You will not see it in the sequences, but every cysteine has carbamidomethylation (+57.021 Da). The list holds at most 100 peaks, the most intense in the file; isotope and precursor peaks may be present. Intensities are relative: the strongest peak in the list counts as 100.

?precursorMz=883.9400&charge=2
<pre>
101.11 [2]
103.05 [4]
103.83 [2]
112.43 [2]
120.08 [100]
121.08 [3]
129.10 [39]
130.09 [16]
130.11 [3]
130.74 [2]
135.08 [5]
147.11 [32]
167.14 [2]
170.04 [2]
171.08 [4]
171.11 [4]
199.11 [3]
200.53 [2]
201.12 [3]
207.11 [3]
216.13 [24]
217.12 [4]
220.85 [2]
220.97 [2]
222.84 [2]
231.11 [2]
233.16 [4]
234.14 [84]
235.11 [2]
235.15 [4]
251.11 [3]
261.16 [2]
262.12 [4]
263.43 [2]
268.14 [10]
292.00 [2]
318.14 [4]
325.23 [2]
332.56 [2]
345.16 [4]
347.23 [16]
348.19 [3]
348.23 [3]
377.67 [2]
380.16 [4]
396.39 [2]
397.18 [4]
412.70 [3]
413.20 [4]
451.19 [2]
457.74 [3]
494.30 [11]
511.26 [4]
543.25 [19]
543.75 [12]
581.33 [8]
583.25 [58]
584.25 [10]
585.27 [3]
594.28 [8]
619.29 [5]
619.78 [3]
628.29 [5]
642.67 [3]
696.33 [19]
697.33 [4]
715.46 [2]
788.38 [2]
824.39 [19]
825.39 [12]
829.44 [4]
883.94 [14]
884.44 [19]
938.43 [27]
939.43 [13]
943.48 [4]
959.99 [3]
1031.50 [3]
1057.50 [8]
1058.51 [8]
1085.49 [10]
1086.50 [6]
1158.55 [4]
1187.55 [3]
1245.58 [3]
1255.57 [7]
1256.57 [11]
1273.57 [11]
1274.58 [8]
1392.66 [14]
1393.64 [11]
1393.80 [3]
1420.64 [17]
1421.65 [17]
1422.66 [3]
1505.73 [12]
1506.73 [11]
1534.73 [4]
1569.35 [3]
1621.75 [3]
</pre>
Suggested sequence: (pyro)-QREADIQNFTSFISK
Probability: 99%
Formula: C78H119N21O26; Matched intensity: 83%; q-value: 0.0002; Protein match: Enoyl-CoA delta isomerase 1, mitochondrial (Eci1, P42125); Location: 256-270; Taxon: Mus musculus; Stretches of unproven order: Q1-R2, A4-D5
Ion assignments: K immonium = 101.11 | F immonium = 120.08 | F immonium iso1 = 121.08 | y1-H2O = 129.10 | y1-NH3 = 130.09 | y1-H2O iso1 = 130.11 | y1 = 147.11 | int. IS = 201.12 | int. SF-CO = 207.11 | y2-H2O = 216.13 | y2-NH3 = 217.12 | int. FI-CO = 233.16 | y2 = 234.14 | int. SF = 235.11 | y2 iso1 = 235.15 | b2-NH3 = 251.11 | int. FI = 261.16 | int. NF = 262.12 | b2 = 268.14 | y3 = 347.23 | int. SFI = 348.19 | y3 iso1 = 348.23 | b3-NH3 = 380.16 | b3 = 397.18 | b7^2 = 412.70 | b4-NH3 = 451.19 | y4 = 494.30 | b9^2 = 543.25 | b9^2 iso1 = 543.75 | y5 = 581.33 | b5 = 583.25 | b5 iso1 = 584.25 | b10-NH3^2 = 585.27 | b11-H2O^2 = 628.29 | b6 = 696.33 | b6 iso1 = 697.33 | b7 = 824.39 | b7 iso1 = 825.39 | y7 = 829.44 | prec^2 = 883.94 | prec^2 iso1 = 884.44 | b8 = 938.43 | b8 iso1 = 939.43 | y8 = 943.48 | a9 = 1057.50 | a9 iso1 = 1058.51 | b9 = 1085.49 | b9 iso1 = 1086.50 | a11 = 1245.58 | b11-H2O = 1255.57 | b11-H2O iso1 = 1256.57 | b11 = 1273.57 | b11 iso1 = 1274.58 | a12 = 1392.66 | b12 = 1420.64 | b12 iso1 = 1421.65 | b12 iso2 = 1422.66

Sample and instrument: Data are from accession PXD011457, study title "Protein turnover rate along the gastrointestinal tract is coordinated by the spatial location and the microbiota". The sample was obtained from Mus musculus. The proteins had been digested by trypsin. The technique used to fragment the peptides was HCD.